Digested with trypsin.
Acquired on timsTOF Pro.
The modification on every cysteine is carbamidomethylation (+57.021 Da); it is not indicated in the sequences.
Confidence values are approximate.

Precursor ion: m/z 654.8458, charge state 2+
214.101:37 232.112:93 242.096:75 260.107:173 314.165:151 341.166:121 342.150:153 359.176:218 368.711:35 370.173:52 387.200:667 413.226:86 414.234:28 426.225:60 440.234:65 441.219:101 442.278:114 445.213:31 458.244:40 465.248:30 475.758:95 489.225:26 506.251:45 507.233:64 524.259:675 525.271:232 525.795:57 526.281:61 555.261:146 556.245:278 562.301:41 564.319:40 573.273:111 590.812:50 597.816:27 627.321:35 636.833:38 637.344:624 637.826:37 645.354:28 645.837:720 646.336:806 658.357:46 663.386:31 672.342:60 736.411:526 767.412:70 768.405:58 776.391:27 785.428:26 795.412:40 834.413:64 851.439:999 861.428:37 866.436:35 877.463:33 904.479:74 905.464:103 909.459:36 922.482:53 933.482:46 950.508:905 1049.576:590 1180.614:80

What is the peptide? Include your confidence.
* QMVVDVIHPDR | high

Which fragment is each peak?
387.200 [y3], 524.259 [y4], 637.344 [y5], 736.411 [y6], 368.711 [y6++], 851.439 [y7], 426.225 [y7++], 950.508 [y8], 475.758 [y8++], 1049.576 [y9], 1180.614 [y10], 590.812 [y10++], 260.107 [b2], 359.176 [b3], 458.244 [b4], 573.273 [b5], 672.342 [b6], 785.428 [b7], 922.482 [b8], 370.173 [y3-NH3], 506.251 [y4-H2O], 507.233 [y4-NH3], 834.413 [y7-NH3], 933.482 [y8-NH3], 242.096 [b2-H2O], 341.166 [b3-H2O], 342.150 [b3-NH3], 440.234 [b4-H2O], 441.219 [b4-NH3], 555.261 [b5-H2O], 556.245 [b5-NH3], 767.412 [b7-H2O], 768.405 [b7-NH3], 904.479 [b8-H2O], 905.464 [b8-NH3], 232.112 [a2], 645.837 [precursor-H2O++], 445.213 [internal-MVVD], 465.248 [internal-DVIH], 646.336 [precursor-H2O++ M+1]

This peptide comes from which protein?
40S ribosomal protein S24 (XAT740_LOCUS24817, A0A814Y1A4, Adineta ricciae), residues 23 to 33.

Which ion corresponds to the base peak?
The peak at m/z 851.439 is assigned to y7, which represents the last 7 residues (DVIHPDR), charge 1+.

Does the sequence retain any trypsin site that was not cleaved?
None were missed.

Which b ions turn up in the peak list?
b2, b3, b4, b5, b6, b7 and b8.